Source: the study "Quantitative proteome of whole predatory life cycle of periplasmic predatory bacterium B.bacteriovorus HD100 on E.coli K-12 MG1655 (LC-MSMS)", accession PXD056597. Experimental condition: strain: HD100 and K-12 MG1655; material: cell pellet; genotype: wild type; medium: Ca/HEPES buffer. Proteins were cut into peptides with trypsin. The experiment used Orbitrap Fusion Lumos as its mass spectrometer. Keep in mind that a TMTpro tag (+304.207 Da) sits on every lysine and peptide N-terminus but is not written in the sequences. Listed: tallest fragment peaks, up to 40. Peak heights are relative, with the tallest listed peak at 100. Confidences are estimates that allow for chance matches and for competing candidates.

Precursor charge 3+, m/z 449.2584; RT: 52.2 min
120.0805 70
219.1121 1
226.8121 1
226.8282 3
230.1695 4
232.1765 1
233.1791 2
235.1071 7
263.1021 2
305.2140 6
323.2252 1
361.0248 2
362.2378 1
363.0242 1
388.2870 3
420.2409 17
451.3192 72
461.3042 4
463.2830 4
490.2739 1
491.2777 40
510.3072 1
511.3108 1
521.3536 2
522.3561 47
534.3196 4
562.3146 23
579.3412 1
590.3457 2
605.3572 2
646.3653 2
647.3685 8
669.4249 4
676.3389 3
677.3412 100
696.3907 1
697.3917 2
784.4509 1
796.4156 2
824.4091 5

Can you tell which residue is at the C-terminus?
Lysine [K].

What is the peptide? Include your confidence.
DAADFAK, 0.99

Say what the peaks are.
immonium F = 120.08 | internal FA = 219.11 | internal DF-CO = 235.11 | internal DF = 263.10 | intact tag = 305.21 | b1 = 420.24 | y1 = 451.32 | a2 = 463.28 | b2 = 491.28 | y2 = 522.36 | a3 = 534.32 | b3 = 562.31 | y3 = 669.42 | b4 = 677.34 | y4 = 784.45 | a5 = 796.42 | b5 = 824.41

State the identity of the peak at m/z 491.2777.
The annotation at m/z 491.2777 is b2, which stands for the first 2 residues (DA), charge 1+.

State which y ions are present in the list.
y1, y2, y3 and y4.

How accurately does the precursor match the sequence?
The calculated m/z comes out at 449.2584, for an error of -0.1 ppm.